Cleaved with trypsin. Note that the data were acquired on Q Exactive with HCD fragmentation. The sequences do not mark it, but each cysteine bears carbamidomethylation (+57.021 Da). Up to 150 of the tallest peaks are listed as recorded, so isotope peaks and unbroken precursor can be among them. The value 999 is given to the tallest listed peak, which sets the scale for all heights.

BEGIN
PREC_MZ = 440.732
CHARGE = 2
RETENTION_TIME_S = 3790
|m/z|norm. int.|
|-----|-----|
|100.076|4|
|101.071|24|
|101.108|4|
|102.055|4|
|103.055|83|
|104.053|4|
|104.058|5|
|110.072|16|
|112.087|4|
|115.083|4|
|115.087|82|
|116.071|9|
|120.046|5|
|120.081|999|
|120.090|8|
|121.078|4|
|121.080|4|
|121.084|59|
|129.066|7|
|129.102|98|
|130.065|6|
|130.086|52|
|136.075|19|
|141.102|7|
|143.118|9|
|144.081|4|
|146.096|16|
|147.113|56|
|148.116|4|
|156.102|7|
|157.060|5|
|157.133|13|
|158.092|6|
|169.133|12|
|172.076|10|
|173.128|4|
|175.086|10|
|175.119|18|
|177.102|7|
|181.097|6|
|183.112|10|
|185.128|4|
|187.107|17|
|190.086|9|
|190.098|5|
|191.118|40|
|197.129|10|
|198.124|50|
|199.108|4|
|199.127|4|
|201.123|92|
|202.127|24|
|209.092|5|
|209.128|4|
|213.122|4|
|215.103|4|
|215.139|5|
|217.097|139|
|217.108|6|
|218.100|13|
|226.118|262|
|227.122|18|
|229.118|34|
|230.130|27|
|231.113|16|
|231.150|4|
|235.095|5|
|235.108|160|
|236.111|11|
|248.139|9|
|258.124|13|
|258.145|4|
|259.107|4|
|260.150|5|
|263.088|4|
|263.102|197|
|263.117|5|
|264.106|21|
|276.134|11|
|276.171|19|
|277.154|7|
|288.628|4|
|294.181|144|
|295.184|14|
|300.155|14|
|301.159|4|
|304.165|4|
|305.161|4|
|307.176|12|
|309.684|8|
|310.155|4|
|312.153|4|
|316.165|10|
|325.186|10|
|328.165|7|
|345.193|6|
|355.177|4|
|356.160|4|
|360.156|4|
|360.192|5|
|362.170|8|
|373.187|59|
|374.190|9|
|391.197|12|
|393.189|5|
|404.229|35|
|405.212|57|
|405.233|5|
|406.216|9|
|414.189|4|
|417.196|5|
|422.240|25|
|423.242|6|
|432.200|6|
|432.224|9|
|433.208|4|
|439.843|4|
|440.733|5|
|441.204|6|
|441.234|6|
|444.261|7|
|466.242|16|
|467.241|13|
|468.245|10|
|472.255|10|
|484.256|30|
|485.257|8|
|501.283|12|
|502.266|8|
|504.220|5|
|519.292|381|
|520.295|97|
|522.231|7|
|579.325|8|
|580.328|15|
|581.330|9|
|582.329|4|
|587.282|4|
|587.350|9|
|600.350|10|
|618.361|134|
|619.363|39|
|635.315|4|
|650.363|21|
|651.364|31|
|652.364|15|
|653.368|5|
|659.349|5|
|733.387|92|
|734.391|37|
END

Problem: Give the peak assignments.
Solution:
y1	147.113
y2	294.181
y3	422.240
y4	519.292
y4^2+	260.150
y5	618.361
y5^2+	309.684
y6	733.387
b2	263.102
b3	362.170
b5	587.282
y1-H2O	129.102
y1-NH3	130.086
y2-H2O	276.171
y2-NH3	277.154
y3-H2O	404.229
y3-NH3	405.212
y4-H2O	501.283
y4-NH3	502.266
a2	235.108
p^2+	440.733
int(VP-CO)	169.133
int(DV-CO)	187.107
int(VP)	197.129
int(PQ-CO)	198.124
int(DV)	215.103
int(PQ)	226.118
int(QF-CO)	248.139
int(QF)	276.134
int(DVP)	312.153
int(VPQ)	325.186
int(PQF)	373.187
int(VPQF)	472.255
imm Q	101.071
imm K	101.108
imm F	120.081
y1 iso1	148.116
int(PQ-CO) iso1	199.127
int(PQ) iso1	227.122
a2 iso1	236.111
b2 iso1	264.106
y2 iso1	295.184
int(PQF) iso1	374.190
y3-H2O iso1	405.233
y3-NH3 iso1	406.216
y3 iso1	423.242
y4 iso1	520.295
y5 iso1	619.363
y6 iso1	734.391

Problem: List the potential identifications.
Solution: FDVPQFK
Match confidence: 99%

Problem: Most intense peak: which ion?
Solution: m/z 120.081 represents imm F, namely the immonium ion of phenylalanine.

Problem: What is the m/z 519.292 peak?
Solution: Peak at m/z 519.292, assigned y4: the last 4 residues (PQFK), charge 1+.

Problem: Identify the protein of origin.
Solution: Isocitrate dehydrogenase [NAD] subunit, mitochondrial (Bm7104, A0A4E9EW33), residues 129 to 135 (not unique: other genes encoding it, 1).